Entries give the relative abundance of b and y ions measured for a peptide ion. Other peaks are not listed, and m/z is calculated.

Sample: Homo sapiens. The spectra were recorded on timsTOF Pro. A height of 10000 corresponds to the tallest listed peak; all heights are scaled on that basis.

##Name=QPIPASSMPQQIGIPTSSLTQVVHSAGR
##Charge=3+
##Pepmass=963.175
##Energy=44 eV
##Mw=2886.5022
m/z       height    assignment
=============================
226.119   3049      b2
232.140   1910      y2
303.178   1708      y3
339.203   2927      b3
390.210   3740      y4
427.236   3660      y8^2
436.255   894       b4
507.293   1586      b5
527.268   5327      y5
577.817   2561      y11^2
594.325   813       b6
621.333   2073      y12^2
626.337   2439      y6
681.357   1666      b7
720.384   10000     y14^2
725.405   2114      y7
776.926   1708      y15^2
805.436   1423      y16^2
812.397   2520      b8
853.464   1544      y8
861.979   2032      y17^2
909.450   2927      b9
954.512   813       y9
990.037   2236      y19^2
1037.508  854       b10
1038.563  1992      y20^2
1104.084  1830      y21^2
1147.600  2683      y22^2
1154.628  2032      y11
1165.567  406       b11
1191.116  4146      y23^2
1241.660  813       y12
1275.161  935       y25^2
1335.673  1504      b13
1439.760  3538      y14
1609.866  529       y16

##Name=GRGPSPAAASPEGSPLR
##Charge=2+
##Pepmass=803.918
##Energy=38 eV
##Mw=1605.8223
m/z       height    assignment
=============================
529.309   4700      y5
658.352   3735      y6
694.363   3132      b8
765.400   10000     b9
913.474   9038      y9
949.485   4578      b11
1393.707  1326      y15

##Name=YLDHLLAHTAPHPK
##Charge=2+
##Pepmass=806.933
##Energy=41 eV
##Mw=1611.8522
m/z       height    assignment
=============================
244.166   10000     y2
478.277   5757      y4
529.241   5908      b4
549.314   3635      y5
642.325   3940      b5
650.362   3484      y6
755.409   7119      b6
787.421   7422      y7
826.446   1666      b7
858.458   5757      y8
963.505   3484      b8
971.542   1970      y9

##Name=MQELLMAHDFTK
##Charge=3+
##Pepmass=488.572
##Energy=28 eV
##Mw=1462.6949
m/z       height    assignment
=============================
248.160   1370      y2
260.106   4226      b2
324.161   4880      y5^2
359.680   3630      y6^2
389.149   3333      b3
395.229   3630      y3
425.200   2024      y7^2
481.742   2917      y8^2
502.233   655       b4
510.256   5537      y4
538.284   3333      y9^2
647.315   10000     y5
718.352   7441      y6
849.392   3630      y7
962.476   2739      y8
1075.560  2976      y9
1204.603  595       y10

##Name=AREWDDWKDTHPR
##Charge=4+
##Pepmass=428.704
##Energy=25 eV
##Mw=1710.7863
m/z       height    assignment
=============================
228.146   2478      b2
272.137   3870      b4^2
272.172   5869      y2
313.156   3086      y5^2
357.188   3391      b3
377.204   4216      y6^2
409.231   1913      y3
470.243   522       y7^2
510.278   2217      y4
527.757   4739      y8^2
543.267   1652      b4
544.251   913       b8^2
601.765   1261      b9^2
625.305   5566      y5
658.294   3130      b5
753.400   1870      y6
773.321   10000     b6
959.401   435       b7

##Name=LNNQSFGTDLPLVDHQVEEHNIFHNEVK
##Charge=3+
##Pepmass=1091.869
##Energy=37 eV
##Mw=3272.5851
m/z       height    assignment
=============================
342.177   703       b3
375.224   1693      y3
470.236   831       b4
489.267   831       y4
557.268   320       b5
569.294   352       y9^2
704.336   1310      b6
773.394   735       y6
880.429   735       y14^2
937.943   703       y15^2
939.971   1885      b17^2
977.432   383       b9
1090.516  2908      b10
1092.545  10000     y18^2
1137.580  1086      y9
1149.087  1373      y19^2
1206.601  1853      y20^2
1257.125  1150      y21^2
1266.623  352       y10
1285.635  320       y22^2
1300.653  1373      b12
1359.170  767       y23^2
1402.686  1630      y24^2
1514.749  320       b14

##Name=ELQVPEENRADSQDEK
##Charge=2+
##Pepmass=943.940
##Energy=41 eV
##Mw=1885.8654
m/z       height    assignment
=============================
276.155   1122      y2
371.193   10000     b3
391.182   6328      y3
470.261   2959      b4
567.314   2449      b5
606.273   1021      y5
825.399   1224      b7
948.438   5103      y8
1191.524  1122      y10
1417.619  2245      y12
1611.724  3367      b14
1644.746  1021      y14

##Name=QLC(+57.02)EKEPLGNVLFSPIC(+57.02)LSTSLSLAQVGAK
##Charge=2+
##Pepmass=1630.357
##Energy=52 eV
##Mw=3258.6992
m/z       height    assignment
=============================
374.240   6611      y4
502.298   10000     y5
788.361   4238      b6
886.536   8306      y9
998.498   4067      b8
1381.714  8306      b12

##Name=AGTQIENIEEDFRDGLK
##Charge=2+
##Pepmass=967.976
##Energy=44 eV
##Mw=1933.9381
m/z       height    assignment
=============================
230.114   10000     b3
260.197   2313      y2
317.218   7837      y3
358.172   5000      b4
432.245   2686      y4
471.256   7910      b5
588.346   1716      y5
600.299   3508      b6
714.342   6270      b7
735.415   4553      y6
827.426   9629      b8
850.442   2388      y7
956.468   2837      b9
979.484   4851      y8
1085.511  2837      b10
1108.527  3359      y9
1200.538  3955      b11
1221.611  2462      y10
1335.654  821       y11
1464.697  2239      y12
1618.734  2986      b14

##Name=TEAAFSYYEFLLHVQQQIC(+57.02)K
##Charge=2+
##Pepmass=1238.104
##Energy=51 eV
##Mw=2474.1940
m/z       height    assignment
=============================
231.098   1719      b2
548.286   8125      y4
676.345   4844      y5
804.403   6719      y6
903.472   5000      y7
1040.531  10000     y8
1266.699  5938      y10

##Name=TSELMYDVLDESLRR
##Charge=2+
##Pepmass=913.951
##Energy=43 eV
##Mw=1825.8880
m/z       height    assignment
=============================
331.220   6001      y2
431.214   10000     b4
562.254   3374      b5
660.379   5376      y5
987.558   5127      y8
1052.497  5000      b9

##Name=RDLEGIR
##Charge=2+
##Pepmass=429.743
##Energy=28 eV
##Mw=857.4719
m/z       height    assignment
=============================
288.203   6821      y2
345.224   6357      y3
385.219   10000     b3
474.267   10000     y4
514.262   7104      b4
571.283   8691      b5
684.367   5605      b6
702.378   8970      y6